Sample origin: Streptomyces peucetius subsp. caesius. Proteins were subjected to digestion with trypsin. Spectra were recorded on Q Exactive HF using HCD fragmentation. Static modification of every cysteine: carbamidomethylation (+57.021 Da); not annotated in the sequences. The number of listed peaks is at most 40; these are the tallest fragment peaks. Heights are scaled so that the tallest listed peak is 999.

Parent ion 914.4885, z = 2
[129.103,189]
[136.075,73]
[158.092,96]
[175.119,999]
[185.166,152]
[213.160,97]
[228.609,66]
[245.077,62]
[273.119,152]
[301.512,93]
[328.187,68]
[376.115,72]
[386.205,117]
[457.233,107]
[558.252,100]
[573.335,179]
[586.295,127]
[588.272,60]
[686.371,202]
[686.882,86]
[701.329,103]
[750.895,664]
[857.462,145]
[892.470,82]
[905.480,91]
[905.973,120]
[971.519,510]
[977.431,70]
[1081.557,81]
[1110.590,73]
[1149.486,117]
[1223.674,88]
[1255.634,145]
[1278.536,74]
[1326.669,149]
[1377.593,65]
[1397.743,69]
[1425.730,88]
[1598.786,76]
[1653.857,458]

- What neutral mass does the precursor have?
  1826.962 Da, obtained as 2 × (m/z − 1.00728).

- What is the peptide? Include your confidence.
  IVDEMLRPTAEAVLDR
Probability correct: 0.99

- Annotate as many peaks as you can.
  175.119	y1
573.335	y5
971.519	y9
686.371	y12²⁺
750.895	y13²⁺
213.160	b2
328.187	b3
457.233	b4
588.272	b5
857.462	b7
1255.634	b11
1326.669	b12
1425.730	b13
1653.857	b15
158.092	y1-NH3
273.119	y2-NH3
386.205	y3-NH3
1110.590	y10-NH3
1223.674	y11-NH3
1598.786	y14-NH3
185.166	a2
1397.743	a13
905.480	parent-H2O²⁺
905.973	parent-NH3²⁺
245.077	int DE

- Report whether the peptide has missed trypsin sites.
  It has none.

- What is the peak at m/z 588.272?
  m/z 588.272 is b5: the first 5 residues (IVDEM), charge 1+.